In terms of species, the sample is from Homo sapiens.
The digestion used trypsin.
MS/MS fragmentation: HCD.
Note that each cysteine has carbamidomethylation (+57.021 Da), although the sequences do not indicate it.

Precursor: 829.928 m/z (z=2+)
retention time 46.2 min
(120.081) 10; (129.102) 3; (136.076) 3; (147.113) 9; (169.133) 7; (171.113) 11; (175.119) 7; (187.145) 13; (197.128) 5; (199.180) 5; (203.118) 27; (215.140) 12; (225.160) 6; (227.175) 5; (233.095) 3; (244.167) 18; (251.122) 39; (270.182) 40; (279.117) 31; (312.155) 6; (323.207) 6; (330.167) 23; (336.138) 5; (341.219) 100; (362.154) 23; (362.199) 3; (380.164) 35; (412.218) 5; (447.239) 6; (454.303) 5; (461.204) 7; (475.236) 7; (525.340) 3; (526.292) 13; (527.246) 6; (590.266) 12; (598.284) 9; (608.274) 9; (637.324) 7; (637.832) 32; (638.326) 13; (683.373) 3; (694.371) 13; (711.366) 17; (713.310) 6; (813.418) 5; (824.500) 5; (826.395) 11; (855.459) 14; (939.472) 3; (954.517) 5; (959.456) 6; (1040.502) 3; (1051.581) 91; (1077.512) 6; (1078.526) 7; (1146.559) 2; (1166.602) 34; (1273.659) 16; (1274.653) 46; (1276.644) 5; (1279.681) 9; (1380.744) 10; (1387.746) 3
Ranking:
- FMTLDPVSQDALPPK - confident, 99%
Modified residues: none
Chemical formula: C75H119N17O23S
Backbone bonds with an ion: 11 of 14
Organism: Homo sapiens
Precursor neutral mass: 1657.841 Da
Residues the ladder does not order: F1-M2, S8-D10
Fragment annotation:
mz,ion
341.219,y_3+
1051.581,y_10+
251.122,a_2+
380.164,b_3+
1166.602,y_11+
279.117,b_2+
330.167,TLD internal
362.154,b_3-H2O+
244.167,y_2+
855.459,y_8+
187.145,TL-CO internal
526.292,y_10++
215.140,TL internal
590.266,b_5-H2O+
1380.744,y_13+
120.081,immonium F
598.284,PVSQDA internal
147.113,y_1+
608.274,b_5+
1279.681,y_12+
475.236,b_4-H2O+
169.133,PV-CO internal
461.204,MTLD internal
527.246,PVSQD internal
323.207,y_3-H2O+
312.155,DPV internal
197.128,PV internal
954.517,y_9+
412.218,PVSQ internal
454.303,y_4+
233.095,MT internal
129.102,y_1-H2O+
525.340,y_5+